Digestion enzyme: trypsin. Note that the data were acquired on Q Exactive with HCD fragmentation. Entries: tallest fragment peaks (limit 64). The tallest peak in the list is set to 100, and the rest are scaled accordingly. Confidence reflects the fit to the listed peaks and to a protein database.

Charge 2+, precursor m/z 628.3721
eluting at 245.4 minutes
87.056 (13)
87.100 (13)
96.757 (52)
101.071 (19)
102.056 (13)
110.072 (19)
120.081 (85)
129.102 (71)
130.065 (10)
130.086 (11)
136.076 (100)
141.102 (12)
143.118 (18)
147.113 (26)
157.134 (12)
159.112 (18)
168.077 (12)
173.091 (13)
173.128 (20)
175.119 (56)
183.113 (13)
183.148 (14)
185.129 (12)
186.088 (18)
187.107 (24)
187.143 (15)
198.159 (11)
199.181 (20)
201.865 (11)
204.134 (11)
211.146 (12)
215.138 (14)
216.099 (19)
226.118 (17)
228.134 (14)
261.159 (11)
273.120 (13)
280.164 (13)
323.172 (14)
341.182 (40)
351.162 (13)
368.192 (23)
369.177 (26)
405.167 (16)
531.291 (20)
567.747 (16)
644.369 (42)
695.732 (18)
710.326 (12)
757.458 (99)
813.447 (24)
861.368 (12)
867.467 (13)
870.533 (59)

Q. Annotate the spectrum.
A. 87.056 -> immonium N; 101.071 -> a1; 102.056 -> immonium E; 168.077 -> b2-H2O; 175.119 -> y1; 186.088 -> b2; 273.120 -> b3; 368.192 -> b4-H2O; 369.177 -> b4-NH3; 531.291 -> y4; 644.369 -> y5; 757.458 -> y6; 870.533 -> y7

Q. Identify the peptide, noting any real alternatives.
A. QGSIILLENLR (99%)